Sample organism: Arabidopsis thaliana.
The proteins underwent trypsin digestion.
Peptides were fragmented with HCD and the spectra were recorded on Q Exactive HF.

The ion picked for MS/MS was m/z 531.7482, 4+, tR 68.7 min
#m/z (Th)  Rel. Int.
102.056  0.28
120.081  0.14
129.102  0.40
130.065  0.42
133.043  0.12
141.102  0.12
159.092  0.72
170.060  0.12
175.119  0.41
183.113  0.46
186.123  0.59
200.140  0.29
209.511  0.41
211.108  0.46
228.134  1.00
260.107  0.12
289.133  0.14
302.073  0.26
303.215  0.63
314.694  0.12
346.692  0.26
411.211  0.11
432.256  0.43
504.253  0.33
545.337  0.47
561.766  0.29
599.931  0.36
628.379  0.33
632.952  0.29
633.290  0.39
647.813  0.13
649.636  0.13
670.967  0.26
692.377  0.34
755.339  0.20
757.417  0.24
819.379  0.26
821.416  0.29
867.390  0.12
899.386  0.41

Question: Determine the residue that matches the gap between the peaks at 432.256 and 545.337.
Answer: The residue mass of leucine or isoleucine (L/I) is 113.084, which matches the gap of 113.081.

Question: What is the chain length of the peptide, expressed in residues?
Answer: 16 residues long.

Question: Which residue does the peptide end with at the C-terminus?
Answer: Arginine, R.

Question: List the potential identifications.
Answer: {"LNVC(+57.02)KEEEDWEM(+15.99)IEKR": "high, 99%"}

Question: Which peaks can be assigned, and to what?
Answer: 102.06 E immonium; 133.04 C(cam) immonium; 159.09 W immonium; 175.12 y1; 200.14 a2; 211.11 b2-NH3; 228.13 b2; 260.11 internal VC(+57.02); 289.13 internal C(+57.02)K; 303.22 y2; 314.69 y5-CH4SO++; 346.69 y5++; 411.21 y6++; 432.26 y3; 504.25 y7++; 545.34 y4; 561.77 y8++; 599.93 y13+++; 628.38 y5-CH4SO; 632.95 y14+++; 633.29 y14+++ isotope; 670.97 y15+++; 692.38 y5; 755.34 y11++; 757.42 y6-CH4SO; 819.38 y12++; 821.42 y6; 867.39 y13-CH4SO++; 899.39 y13++

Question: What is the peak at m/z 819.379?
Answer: m/z 819.379 corresponds to y12++, i.e. the last 12 residues (KEEEDWEMIEKR), charge 2+.

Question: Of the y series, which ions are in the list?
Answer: y1, y2, y3, y4, y5, y6, y7, y8, y11, y12, y13, y14 and y15.

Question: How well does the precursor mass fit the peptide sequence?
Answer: theoretical_mz=531.7489; error=-1.2 ppm.

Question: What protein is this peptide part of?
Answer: Probable NADH dehydrogenase [ubiquinone] 1 alpha subcomplex subunit 5, mitochondrial (At5g52840, Q9FLX7), residues 65 to 80 (not unique: other genes encoding it, 1).